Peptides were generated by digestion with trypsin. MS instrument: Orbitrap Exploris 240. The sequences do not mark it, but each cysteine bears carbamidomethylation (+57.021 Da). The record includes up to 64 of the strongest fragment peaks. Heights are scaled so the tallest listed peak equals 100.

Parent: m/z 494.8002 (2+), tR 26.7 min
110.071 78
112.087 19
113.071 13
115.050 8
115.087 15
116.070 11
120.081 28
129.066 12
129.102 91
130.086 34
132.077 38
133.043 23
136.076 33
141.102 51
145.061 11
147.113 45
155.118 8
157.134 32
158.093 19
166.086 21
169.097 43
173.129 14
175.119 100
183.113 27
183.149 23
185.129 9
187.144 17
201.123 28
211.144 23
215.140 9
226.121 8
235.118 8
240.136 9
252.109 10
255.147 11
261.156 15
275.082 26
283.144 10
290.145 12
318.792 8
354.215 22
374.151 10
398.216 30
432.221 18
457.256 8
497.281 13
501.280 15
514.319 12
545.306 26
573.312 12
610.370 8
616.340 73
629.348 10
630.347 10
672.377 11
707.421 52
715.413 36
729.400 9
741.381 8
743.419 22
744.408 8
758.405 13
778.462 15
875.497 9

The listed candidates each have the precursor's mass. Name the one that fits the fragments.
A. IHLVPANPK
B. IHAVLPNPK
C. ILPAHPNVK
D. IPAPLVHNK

D
Totals of matched b and y ions: 2 for A, 2 for B, 3 for C and 10 for D.

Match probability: 0.99
Fragment annotation: y1 = 147.113; y2 = 261.156; y3 = 398.216; y4 = 497.281; y5 = 610.370; y6 = 707.421; y6^2 = 354.215; y7 = 778.462; y8 = 875.497; b2 = 211.144; y1-H2O = 129.102; y1-NH3 = 130.086; a2 = 183.149; immonium H = 110.071
Further peaks fit a co-eluting peptide: NCVAIAADR (2+), giving y1 = 175.119; b2 = 275.082; y2 = 290.145; b3 = 374.151; y4 = 432.221; y5 = 545.306; y6 = 616.340; y7 = 715.413